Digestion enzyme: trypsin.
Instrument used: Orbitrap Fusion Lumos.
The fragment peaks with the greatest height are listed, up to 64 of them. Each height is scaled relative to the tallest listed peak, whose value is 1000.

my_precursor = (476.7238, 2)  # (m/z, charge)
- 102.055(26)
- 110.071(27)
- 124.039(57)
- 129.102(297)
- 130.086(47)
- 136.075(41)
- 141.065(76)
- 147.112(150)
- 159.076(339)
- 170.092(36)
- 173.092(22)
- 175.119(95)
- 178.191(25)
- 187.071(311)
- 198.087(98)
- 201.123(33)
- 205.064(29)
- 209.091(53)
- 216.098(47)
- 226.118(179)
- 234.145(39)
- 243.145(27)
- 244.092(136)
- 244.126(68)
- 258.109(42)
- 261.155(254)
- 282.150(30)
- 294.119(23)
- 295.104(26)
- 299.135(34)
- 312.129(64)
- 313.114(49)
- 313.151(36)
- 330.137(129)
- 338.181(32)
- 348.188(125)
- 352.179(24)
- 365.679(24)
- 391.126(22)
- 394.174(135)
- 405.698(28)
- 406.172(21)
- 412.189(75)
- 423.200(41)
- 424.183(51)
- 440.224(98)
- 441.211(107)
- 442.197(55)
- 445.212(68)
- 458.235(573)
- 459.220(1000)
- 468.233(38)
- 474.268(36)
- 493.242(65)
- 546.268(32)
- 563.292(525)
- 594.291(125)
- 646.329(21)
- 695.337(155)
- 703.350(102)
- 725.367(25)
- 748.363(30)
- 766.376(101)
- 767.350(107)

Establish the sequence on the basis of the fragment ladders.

Precursor neutral mass is 951.433 Da (m/z 476.7238, charge state 2+).

Reading the y ions from the C-terminus, with water plus a proton (19.018) as the start:
y1 147.112: +128.094 = K
y2 234.145: +87.033 = S
y3 394.174: +160.029 = C(+57.02)
y4 493.242: +99.068 = V
y5 594.291: +101.049 = T
y6 695.337: +101.046 = T
y7 766.376: +71.039 = A
From the final y ion to the full peptide (MH+): 186.06 = possibly W, or A + D, or E + G (order not shown)

b series, read from the N-terminus, beginning at a proton (1.007):
b(n) 187.071: +186.064 = possibly W, or A + D, or E + G (order not shown)
b(n) 258.109: +71.038 = A

Combined: [186.064]ATTVC[Carbamidomethyl]SK. These steps give only the mass of each gap.

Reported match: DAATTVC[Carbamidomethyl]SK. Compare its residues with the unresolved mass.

Gap 186.064 -> DA (186.064)
Peptide mass: 951.433 Da (calculated).

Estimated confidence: secure, 99%
Marked peaks: 129.10 (y1-H2O) | 130.09 (y1-NH3) | 147.11 (y1) | 159.08 (a2) | 187.07 (b2) | 226.12 (internal AAT-H2O) | 234.15 (y2) | 244.13 (internal AAT) | 258.11 (b3) | 394.17 (y3) | 442.20 (b5-H2O) | 493.24 (y4) | 594.29 (y5) | 695.34 (y6) | 748.36 (y7-H2O) | 766.38 (y7)